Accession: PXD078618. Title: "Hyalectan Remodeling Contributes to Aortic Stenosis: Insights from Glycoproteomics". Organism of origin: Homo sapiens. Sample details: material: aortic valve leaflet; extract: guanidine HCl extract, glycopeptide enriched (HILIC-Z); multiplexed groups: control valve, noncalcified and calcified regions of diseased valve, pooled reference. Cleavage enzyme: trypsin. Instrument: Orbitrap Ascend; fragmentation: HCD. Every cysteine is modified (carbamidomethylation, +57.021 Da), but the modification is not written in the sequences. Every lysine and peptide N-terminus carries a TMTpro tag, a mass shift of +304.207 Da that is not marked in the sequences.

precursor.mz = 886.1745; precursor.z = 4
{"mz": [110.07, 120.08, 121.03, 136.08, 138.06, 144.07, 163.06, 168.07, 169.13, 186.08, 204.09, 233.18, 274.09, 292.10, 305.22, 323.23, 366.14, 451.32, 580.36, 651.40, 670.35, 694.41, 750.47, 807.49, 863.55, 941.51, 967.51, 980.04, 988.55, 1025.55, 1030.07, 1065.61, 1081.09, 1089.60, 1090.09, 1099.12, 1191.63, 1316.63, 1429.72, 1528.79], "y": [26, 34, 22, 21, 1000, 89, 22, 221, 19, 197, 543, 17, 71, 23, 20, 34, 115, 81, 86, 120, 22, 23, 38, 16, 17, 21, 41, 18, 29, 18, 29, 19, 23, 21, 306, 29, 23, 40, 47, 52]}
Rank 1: NMTLFSDLVAEK, glycosylated (about 1566 Da of glycan, composition uncertain) 0.90
Observed mass: 3540.669 Da
Marked peaks: 120.08 (imm F); 138.06 (HexNAc fragment); 144.07 (HexNAc fragment); 168.07 (HexNAc-2H2O); 186.08 (HexNAc-H2O); 204.09 (HexNAc); 305.22 (intact tag); 366.14 (HexHexNAc); 451.32 (y1); 580.36 (y2); 651.40 (y3); 750.47 (y4); 863.55 (y5); 988.55 (Y0^2); 1065.61 (y7); 1090.09 (Y1^2); 1191.63 (Y2^2)